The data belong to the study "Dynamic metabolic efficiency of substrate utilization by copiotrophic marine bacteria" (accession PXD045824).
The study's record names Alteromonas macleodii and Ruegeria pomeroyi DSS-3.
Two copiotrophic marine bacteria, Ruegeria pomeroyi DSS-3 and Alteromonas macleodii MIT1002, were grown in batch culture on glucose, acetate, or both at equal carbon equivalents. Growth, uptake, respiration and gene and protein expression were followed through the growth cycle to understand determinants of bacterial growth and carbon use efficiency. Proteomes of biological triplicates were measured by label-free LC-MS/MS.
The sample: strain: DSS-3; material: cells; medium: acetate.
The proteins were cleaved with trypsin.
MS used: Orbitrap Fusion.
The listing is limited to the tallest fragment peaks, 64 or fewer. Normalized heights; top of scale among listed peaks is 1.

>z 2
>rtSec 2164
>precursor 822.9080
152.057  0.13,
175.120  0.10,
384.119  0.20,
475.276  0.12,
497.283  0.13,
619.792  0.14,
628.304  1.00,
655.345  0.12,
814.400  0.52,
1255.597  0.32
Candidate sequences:
* FNKPPAAEGEESRGR 90%
Modifications: none
Molecular formula: C69H109N23O24
Precursor error: -0.1 ppm
Protein: Pterin-binding enzyme domain protein (SPO1863, Q5LSA5)
Residues: 328-342
Taxon: Ruegeria pomeroyi
Annotated peaks: y1 at 175.12, y4 at 475.28, y12 at 1255.60, y12++ at 628.30, b6 at 655.35, y12-NH3++ at 619.79, precursor-NH3++ at 814.40